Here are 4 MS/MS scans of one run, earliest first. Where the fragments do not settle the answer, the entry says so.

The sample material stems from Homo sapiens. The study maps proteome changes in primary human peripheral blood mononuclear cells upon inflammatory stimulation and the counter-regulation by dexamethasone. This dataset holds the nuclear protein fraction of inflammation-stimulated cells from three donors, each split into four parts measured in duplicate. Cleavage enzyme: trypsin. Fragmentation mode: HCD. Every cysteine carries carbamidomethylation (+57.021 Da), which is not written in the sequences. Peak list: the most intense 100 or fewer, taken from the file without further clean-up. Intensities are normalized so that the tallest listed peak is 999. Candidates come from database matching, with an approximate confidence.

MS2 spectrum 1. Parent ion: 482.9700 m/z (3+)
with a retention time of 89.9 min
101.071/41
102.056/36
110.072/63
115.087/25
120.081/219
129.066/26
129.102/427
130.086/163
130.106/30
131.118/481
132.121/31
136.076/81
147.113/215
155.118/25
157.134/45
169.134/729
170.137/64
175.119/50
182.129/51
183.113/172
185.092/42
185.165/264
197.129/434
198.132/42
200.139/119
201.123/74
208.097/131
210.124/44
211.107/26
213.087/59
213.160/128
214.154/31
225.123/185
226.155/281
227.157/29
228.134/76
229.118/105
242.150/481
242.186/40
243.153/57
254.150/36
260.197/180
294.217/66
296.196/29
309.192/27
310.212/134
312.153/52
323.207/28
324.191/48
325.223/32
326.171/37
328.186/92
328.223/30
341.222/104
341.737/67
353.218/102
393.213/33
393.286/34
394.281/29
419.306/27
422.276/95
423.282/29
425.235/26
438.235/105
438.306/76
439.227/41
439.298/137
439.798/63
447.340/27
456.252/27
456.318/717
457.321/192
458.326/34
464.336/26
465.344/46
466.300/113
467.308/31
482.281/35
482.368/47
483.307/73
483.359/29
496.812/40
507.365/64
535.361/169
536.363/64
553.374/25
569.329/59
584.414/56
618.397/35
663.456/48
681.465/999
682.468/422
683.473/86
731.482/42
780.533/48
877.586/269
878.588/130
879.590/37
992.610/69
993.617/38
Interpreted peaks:
  147.113 y1
  260.197 y2
  456.318 y4
  584.414 y5
  681.465 y6
  780.533 y7
  877.586 y8
  439.298 y8(2+)
  992.610 y9
  496.812 y9(2+)
  242.150 b2
  341.222 b3
  569.329 b5
  129.102 y1-18
  130.086 y1-17
  242.186 y2-18
  438.306 y4-18
  225.123 b2-17
  323.207 b3-18
  324.191 b3-17
  214.154 a2
  310.212 int PVI
  312.153 int DPV
  325.223 int VPK
  326.171 int LDP
  328.186 int VLD
  422.276 int PVPK
  535.361 int PKPVI
  618.397 int PVPKPV
  101.071 immonium Q
  130.106 y1-18+i
  243.153 b2+i
  423.282 int PVPK+i
  439.798 y8(2+)+i
  457.321 y4+i
  458.326 y4+2i
  536.363 int PKPVI+i
  682.468 y6+i
  683.473 y6+2i
  878.588 y8+i
  879.590 y8+2i
  993.617 y9+i
ID: LQVLDPVPKPVIK at M+1 (0.90)
Explained intensity: 54% | Source protein: CD48 antigen (CD48, P09326) | Location: 125-137 | Neutral mass: 1445.888 Da (M+1 peak) | Stretches of unproven order: L1-Q2, P10-V11

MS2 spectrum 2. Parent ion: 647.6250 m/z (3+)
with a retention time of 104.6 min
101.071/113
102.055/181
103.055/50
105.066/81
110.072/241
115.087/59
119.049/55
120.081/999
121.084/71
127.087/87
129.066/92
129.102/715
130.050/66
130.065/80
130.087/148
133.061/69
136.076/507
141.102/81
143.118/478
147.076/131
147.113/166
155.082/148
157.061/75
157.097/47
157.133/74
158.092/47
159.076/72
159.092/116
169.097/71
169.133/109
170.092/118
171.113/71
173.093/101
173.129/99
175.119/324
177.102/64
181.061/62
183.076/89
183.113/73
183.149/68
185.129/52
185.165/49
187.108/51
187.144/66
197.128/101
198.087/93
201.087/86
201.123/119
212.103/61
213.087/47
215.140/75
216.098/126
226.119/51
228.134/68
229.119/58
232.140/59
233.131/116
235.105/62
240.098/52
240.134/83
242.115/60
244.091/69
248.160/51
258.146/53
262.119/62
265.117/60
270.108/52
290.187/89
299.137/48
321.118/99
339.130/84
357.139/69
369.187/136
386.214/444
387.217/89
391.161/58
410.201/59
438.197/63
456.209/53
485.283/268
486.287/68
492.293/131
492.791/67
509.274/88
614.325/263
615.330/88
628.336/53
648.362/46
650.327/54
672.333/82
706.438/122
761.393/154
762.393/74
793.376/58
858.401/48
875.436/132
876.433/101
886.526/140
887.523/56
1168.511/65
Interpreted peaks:
  175.119 y1
  386.214 y3
  485.283 y4
  614.325 y5
  761.393 y6
  875.436 y7
  201.087 b2
  158.092 y1-17
  369.187 y3-17
  183.076 b2-18
  270.108 b3-18
  357.139 b4-18
  456.209 b5-18
  102.055 a1
  173.093 a2
  391.161 int FN(+0.98)Q
  101.071 immonium Q
  120.081 immonium F
  121.084 immonium F+i
  387.217 y3+i
  486.287 y4+i
  615.330 y5+i
  762.393 y6+i
  876.433 y7+i
ID: EASSVSDFN(+0.98)QNFEVPNR (0.65); or EASSVSDFNQ(+0.98)NFEVPNR (0.30)
Source protein: Myeloid cell nuclear differentiation antigen (MNDA, P41218) | Location: 282-298 | Neutral mass: 1939.853 Da

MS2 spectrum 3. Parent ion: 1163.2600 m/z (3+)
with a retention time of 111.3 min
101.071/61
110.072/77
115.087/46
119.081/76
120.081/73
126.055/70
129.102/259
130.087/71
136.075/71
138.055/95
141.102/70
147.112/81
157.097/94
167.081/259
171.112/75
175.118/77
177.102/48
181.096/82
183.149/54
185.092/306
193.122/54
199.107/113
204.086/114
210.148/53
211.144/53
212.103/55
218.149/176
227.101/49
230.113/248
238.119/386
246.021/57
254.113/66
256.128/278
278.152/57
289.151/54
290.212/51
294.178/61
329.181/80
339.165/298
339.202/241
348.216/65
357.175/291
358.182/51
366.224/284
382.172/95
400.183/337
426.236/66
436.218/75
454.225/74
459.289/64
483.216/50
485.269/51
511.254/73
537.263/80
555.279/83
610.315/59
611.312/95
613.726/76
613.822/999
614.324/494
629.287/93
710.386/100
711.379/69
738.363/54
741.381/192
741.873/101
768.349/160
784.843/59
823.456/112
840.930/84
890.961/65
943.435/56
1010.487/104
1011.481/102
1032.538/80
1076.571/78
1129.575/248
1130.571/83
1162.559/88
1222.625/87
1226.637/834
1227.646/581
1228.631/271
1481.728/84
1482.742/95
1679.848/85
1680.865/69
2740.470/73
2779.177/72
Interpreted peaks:
  147.112 y1
  218.149 y2
  459.289 y4
  1032.538 y9
  1129.575 y10
  1226.637 y11
  613.822 y11(2+)
  1481.728 y14
  741.381 y14(2+)
  1679.848 y16
  890.961 y17(2+)
  230.113 b2
  629.287 b6
  129.102 y1-18
  130.087 y1-17
  329.181 y3-17
  212.103 b2-18
  483.216 b5-18
  238.119 int PSA-18
  256.128 int PSA
  339.202 int QPL
  357.175 int PSAT
  400.183 int QPSS
  426.236 int SQPL
  454.225 int PSATP
  555.279 int PSATPT
  610.315 int PSSQPL
  611.312 int PLQSGQ
  101.071 immonium Q
  358.182 int PSAT+i
  614.324 y11(2+)+i
  1130.571 y10+i
  1227.646 y11+i
  1482.742 y14+i
  1680.865 y16+i
ID: TQPSSQPLQSGQVLPSATPTPSAPPTSQQELQAK at M+1 (0.60); or TQPSSQPLQSGQ(+0.98)VLPSATPTPSAPPTSQQELQAK (0.15); or TQPSSQPLQ(+0.98)SGQVLPSATPTPSAPPTSQQELQAK (0.15)
Source protein: Nuclear receptor coactivator 5 (NCOA5, Q9HCD5) | Location: 401-434 | Neutral mass: 3486.758 Da (M+1 peak)

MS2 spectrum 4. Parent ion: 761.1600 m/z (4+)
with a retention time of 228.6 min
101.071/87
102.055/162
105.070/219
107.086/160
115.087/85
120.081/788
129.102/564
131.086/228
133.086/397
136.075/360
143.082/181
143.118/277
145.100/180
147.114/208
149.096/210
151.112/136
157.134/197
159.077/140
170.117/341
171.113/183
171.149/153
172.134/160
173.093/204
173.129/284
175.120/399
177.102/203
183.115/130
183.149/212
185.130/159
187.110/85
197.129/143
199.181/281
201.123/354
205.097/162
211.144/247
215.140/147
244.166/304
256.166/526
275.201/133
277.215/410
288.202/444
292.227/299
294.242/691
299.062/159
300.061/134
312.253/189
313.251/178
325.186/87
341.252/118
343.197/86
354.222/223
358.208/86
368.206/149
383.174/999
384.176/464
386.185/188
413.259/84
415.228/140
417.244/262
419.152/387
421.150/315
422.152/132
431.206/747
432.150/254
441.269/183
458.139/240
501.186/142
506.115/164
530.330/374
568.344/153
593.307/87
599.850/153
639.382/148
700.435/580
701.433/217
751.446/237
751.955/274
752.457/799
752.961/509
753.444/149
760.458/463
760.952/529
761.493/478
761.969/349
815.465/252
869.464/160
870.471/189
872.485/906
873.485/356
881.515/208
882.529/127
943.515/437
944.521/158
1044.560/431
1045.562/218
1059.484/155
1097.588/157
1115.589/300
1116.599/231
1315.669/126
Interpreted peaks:
  175.120 y1
  288.202 y2
  417.244 y3
  530.330 y4
  700.435 y6
  815.465 y7
  872.485 y8
  943.515 y9
  1044.560 y10
  1115.589 y11
  143.082 b2
  256.166 b3
  593.307 b13(2+)
  1097.588 y11-18
  115.087 a2
  358.208 int SKAA
  102.055 immonium E
  701.433 y6+i
  873.485 y8+i
  944.521 y9+i
  1045.562 y10+i
  1116.599 y11+i
ID: AAIISAEGDSKAAELIANSLATAGDGLIELR at M+1 (0.85)
Explained intensity: 25% | Source protein: Prohibitin 1 (PHB1, P35232) | Location: 209-239 | Neutral mass: 3040.611 Da (M+1 peak) | Stretches of unproven order: I4-A13, E14-L20, G26-L27